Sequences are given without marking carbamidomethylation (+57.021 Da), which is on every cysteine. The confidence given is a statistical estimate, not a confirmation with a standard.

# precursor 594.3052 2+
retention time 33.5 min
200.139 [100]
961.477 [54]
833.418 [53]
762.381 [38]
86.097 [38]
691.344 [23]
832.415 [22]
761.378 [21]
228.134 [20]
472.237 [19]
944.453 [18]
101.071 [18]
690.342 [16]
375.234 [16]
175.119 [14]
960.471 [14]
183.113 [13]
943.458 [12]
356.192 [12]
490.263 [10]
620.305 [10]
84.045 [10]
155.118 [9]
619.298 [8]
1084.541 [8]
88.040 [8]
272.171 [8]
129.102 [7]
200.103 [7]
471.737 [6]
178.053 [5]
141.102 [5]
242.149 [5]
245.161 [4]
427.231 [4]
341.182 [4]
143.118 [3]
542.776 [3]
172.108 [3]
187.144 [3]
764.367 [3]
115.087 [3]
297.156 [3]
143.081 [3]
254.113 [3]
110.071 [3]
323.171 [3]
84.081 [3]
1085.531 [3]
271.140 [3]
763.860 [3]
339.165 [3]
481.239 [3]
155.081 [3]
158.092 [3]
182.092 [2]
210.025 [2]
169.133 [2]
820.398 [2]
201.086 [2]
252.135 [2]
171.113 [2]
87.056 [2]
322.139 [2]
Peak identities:
y1 +R 175.119
y3 +SL 375.234
y4 +D 490.263
y5 +E 619.298
y6 +A 690.342
y7 +A 761.378
y8 +A 832.415
y9 +Q 960.471
b2 +NI 228.134
b3 +Q 356.192
b4 +A 427.231
y1-NH3 158.092
y9-NH3 943.458
y9-H2O 2+ 471.737
b3-NH3 339.165
b5-NH3 481.239
a1 87.056
a2 200.139
internal AA-CO 115.087
internal AA 143.081
internal QA-CO 172.108
internal QA 200.103
internal AE 201.086
internal IQ 242.149
internal QAA 271.140
Imm-E-H2O 84.045
Imm-L/I 86.097
Imm-D 88.040
Imm-Q 101.071
Proposed sequence: NIQAAAEDSLR
How sure: 99%
Elemental formula: C48H82N16O19
Calculated monoisotopic mass: 1186.5942 Da
Explained intensity: 54%
From protein: Aldo/keto reductase (RAM_46730, A0A9R0P7Y6)
Position in protein: 93-103
Organism: Amycolatopsis mediterranei
Measured neutral mass: 1186.596 Da

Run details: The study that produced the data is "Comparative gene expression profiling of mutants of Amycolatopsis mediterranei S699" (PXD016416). Taxonomy: Amycolatopsis mediterranei S699. The sample: material: cells. Digestion of the proteins employed trypsin. Analysis was carried out on Q Exactive.